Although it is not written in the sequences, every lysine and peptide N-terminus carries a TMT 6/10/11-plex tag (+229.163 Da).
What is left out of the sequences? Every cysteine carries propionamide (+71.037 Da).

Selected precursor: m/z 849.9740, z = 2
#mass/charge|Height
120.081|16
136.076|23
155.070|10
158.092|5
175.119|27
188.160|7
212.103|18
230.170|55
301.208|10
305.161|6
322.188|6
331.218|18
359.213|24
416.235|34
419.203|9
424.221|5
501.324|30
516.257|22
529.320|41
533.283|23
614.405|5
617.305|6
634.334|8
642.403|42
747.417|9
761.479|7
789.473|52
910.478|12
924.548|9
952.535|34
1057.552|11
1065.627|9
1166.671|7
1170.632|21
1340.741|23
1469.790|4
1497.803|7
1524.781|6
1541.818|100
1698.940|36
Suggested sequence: EGILFYITPNFR - confident, 99%
Modifications: only the fixed ones
Molecular formula: C79[13C]4H124N17[15N]O20
Calculated monoisotopic mass: 1697.9344 Da
Precursor mass error: -0.6 ppm
Share of listed intensity explained: 81%
Bond coverage: 10 of 11
Protein: Sodium- and chloride-dependent GABA transporter 1 (Slc6a1, P31648)
Protein positions: 266-277
Protein's organism: Mus musculus
Precursor neutral mass: 1697.933 Da
Order taken from the database: P9-N10
Explained peaks: {"230.170": "whole tag", "789.473": "b5", "642.403": "b4", "529.320": "b3", "1698.940": "parent", "952.535": "b6", "416.235": "b2", "501.324": "a3", "175.119": "y1", "359.213": "b1", "136.076": "imm(Y)", "1340.741": "y11", "533.283": "y4", "516.257": "y4-NH3", "1170.632": "y9", "331.218": "a1", "212.103": "int PN", "120.081": "imm(F)", "910.478": "y7", "1057.552": "y8", "747.417": "y6", "1065.627": "b7", "419.203": "y3-NH3", "634.334": "y5", "1166.671": "b8", "761.479": "a5", "305.161": "y2-NH3", "617.305": "y5-NH3", "322.188": "y2", "158.092": "y1-NH3", "424.221": "int LFY", "614.405": "a4"}

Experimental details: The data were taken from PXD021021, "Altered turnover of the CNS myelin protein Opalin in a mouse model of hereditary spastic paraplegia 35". The sample was prepared from Mus musculus. Sample details: material: brain myelin; mixed conditions: wild type and FA2H knockout at 6, 13 and 17 months. The protease here was trypsin. Spectra from LTQ Orbitrap Velos. Fragment m/z values are singly charged equivalents where a charge could be assigned, and as recorded otherwise.